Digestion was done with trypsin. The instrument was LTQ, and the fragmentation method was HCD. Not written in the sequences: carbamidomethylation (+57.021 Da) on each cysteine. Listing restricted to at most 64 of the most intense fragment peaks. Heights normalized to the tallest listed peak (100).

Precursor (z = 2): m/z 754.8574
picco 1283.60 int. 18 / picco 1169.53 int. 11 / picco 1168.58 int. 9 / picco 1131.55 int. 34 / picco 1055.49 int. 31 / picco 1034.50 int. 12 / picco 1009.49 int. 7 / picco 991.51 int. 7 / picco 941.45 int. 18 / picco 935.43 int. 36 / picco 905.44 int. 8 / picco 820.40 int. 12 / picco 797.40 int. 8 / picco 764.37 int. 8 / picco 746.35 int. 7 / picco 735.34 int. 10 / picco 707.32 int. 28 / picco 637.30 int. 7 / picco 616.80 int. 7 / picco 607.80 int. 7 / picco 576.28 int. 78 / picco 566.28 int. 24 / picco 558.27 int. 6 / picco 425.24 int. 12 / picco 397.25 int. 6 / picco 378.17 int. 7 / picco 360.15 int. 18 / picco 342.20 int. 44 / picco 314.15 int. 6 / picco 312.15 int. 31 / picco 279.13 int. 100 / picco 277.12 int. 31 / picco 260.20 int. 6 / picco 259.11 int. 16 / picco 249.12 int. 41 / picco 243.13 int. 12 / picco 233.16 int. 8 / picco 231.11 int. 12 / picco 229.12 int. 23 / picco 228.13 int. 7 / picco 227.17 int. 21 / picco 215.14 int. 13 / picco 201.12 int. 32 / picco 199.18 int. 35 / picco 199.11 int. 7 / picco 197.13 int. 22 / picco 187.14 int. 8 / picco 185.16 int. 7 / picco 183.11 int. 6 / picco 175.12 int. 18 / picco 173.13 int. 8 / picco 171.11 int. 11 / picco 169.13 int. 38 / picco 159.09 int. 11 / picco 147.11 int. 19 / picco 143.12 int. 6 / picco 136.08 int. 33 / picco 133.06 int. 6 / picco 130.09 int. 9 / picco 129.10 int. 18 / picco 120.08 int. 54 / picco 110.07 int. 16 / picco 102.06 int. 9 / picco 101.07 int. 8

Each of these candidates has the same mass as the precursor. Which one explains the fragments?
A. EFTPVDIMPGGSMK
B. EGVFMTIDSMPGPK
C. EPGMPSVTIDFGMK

A
How many b and y ions match? 11 for A, 1 for B and 1 for C.

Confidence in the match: firm, 99%
Peak assignments:
102.06	a1
120.08	imm. F
129.10	y1-18
130.09	y1-17
147.11	y1
249.12	a2
259.11	b2-18
277.12	b2
312.15	internal PVD
360.15	b3-18
378.17	b3
425.24	internal PVDI
558.27	y6-18
566.28	y11^2
576.28	y6
607.80	y12-18^2
616.80	y12^2
707.32	y7
746.35	parent-17^2
820.40	y8
935.43	y9
1034.50	y10
1131.55	y11